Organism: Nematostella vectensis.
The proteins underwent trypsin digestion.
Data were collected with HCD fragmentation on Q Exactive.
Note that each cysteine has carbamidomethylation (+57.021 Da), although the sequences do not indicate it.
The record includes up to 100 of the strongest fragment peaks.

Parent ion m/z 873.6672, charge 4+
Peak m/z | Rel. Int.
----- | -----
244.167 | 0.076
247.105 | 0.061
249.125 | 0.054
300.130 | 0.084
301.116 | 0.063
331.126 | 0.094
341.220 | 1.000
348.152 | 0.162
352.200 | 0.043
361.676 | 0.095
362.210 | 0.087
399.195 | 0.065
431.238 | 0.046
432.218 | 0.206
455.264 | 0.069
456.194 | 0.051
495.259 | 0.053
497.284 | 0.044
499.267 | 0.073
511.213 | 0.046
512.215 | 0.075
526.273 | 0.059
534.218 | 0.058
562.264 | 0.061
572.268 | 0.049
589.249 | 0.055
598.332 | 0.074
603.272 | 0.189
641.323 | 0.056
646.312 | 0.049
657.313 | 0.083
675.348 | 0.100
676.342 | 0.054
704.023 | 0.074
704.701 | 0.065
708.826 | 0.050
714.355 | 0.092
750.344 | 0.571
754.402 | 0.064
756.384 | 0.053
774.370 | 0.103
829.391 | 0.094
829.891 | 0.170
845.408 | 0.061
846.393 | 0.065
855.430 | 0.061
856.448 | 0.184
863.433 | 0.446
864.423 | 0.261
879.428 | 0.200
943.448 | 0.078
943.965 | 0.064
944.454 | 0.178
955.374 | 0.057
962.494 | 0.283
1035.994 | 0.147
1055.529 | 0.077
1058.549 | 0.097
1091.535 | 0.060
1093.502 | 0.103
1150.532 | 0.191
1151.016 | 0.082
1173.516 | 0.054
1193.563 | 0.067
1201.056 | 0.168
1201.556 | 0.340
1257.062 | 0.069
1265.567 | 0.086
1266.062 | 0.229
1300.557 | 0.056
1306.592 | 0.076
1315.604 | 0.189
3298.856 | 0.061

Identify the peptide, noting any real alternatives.
* STKGDNFLVETNDGQEVEINKNDTEQMNPPK (prob. 99%)

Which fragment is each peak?
244.167 (y2); 301.116 (internal-DGQ); 331.126 (internal-TND); 341.220 (y3); 432.218 (b8^2); 455.264 (y4); 603.272 (b6); 714.355 (y6); 750.344 (b7); 829.391 (y14^2); 829.891 (y14^2 13C); 845.408 (b8-H2O); 846.393 (b8-NH3); 863.433 (b8); 943.448 (y16^2); 944.454 (y8); 962.494 (b9); 1035.994 (y18^2); 1091.535 (b10); 1093.502 (y19^2); 1150.532 (y20^2); 1173.516 (y10); 1201.056 (y21^2); 1201.556 (y21^2 13C); 1257.062 (y22-NH3^2); 1265.567 (y22^2); 1266.062 (b23-NH3^2); 1306.592 (y23-NH3^2)

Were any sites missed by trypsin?
2 missed, following K3 and K21.

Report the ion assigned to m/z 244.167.
mz=244.167; ion=y2; description=the last 2 residues (PK), charge 1+

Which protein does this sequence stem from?
Uncharacterized protein (NEMVEDRAFT_v1g93924, A7RUG0), residues 48 to 78; the same sequence is also encoded elsewhere (other genes: 1).

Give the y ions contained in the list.
y2, y3, y4, y6, y8, y10, y14, y16, y18, y19, y20, y21 and y22.